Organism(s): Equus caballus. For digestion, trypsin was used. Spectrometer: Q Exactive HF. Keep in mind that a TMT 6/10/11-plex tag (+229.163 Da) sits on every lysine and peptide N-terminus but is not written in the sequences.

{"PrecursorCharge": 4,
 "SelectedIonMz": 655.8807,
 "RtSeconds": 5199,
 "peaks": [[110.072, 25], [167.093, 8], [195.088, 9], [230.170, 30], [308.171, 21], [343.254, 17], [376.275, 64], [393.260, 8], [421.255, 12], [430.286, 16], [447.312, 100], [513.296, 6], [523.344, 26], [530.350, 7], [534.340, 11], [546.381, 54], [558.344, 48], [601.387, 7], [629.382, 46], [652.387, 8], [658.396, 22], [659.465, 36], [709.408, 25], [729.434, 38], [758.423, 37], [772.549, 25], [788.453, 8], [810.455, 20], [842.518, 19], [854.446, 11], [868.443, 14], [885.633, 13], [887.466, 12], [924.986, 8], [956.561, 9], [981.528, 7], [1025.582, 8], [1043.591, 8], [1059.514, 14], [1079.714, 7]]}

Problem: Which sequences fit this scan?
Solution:
  ISQAEEGDQQLLGHLLLVAK - very high

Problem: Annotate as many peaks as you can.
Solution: imm. H 110.072, internal GH-CO 167.093, internal GH 195.088, whole tag 230.170, internal LGH 308.171, b_1 343.254, y_1 376.275, internal LLGH 421.255, b_2 430.286, y_2 447.312, a_3 530.350, y_3 546.381, b_3 558.344, a_4 601.387, b_4 629.382, y_4 659.465, b_5 758.423, y_5 772.549, b_14++ 868.443, y_6 885.633, b_6 887.466, b_15++ 924.986, b_16++ 981.528, b_8 1059.514, y_8 1079.714
Likely co-fragmented peptide: LSVEALNSLTGEFK (3+), giving y_2 523.344, y_3 652.387, b_4 658.396, y_4 709.408, b_5 729.434, y_5 810.455, b_6 842.518, b_7 956.561, b_8 1043.591